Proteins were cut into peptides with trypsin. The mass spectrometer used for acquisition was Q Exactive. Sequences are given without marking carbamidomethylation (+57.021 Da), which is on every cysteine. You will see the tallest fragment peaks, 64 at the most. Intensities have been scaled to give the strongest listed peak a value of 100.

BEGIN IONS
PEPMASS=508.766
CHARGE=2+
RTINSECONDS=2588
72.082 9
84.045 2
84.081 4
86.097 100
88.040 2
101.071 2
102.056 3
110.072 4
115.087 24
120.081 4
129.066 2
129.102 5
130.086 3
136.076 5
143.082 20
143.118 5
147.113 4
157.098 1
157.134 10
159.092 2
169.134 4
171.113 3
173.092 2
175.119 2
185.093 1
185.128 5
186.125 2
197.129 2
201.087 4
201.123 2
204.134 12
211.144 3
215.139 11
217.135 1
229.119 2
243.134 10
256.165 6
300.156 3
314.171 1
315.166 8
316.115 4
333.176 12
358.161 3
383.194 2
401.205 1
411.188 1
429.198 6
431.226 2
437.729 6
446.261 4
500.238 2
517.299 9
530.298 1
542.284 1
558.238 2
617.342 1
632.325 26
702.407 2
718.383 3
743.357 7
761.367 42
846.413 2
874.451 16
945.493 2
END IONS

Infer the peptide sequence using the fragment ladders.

Precursor (2+) at m/z 508.766: neutral mass 1015.517 Da.

Beginning at water plus a proton (19.018), read the y ions from the C-terminus:
y1 147.113: +128.095 = K
y2 204.134: +57.021 = G
y3 333.176: +129.042 = E
y4 446.261: +113.085 = L/I
y5 517.299: +71.038 = A
y6 632.325: +115.026 = D
y7 761.367: +129.042 = E
y8 874.451: +113.084 = L/I
y9 945.493: +71.042 = A
From the end of the y ladder to the whole peptide (MH+): 71.03 = A

b ions, from the N-terminus, starting at a proton (1.007):
b2 143.082: +142.075 = a gap consistent with A + A
b3 256.165: +113.083 = L/I
b5 500.238: +244.073 = possibly D + E, or M(+15.99) + P (order not shown)

The sequence assigned to this spectrum is AAIEDAIEGK, and its computed mass is 1015.519 Da. The mass differences alone cannot distinguish L from I.

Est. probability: 99%
Matched peaks: {"86.097": "imm. L/I", "761.367": "y7", "632.325": "y6", "115.087": "a2", "143.082": "b2", "874.451": "y8", "204.134": "y2", "333.176": "y3", "215.139": "IE-CO internal", "243.134": "IE internal", "157.134": "AI-CO internal", "517.299": "y5", "315.166": "y3-H2O", "743.357": "y7-H2O", "256.165": "b3", "429.198": "AIED internal", "437.729": "y8++", "129.102": "y1-H2O", "185.128": "AI internal", "147.113": "y1", "446.261": "y4", "84.081": "imm. K-NH3", "316.115": "EDA internal", "102.056": "imm. E", "300.156": "DAI internal", "358.161": "IED internal", "130.086": "y1-NH3", "88.040": "imm. D", "945.493": "y9", "500.238": "b5", "84.045": "imm. E-H2O", "186.125": "y2-H2O", "314.171": "AIE internal"}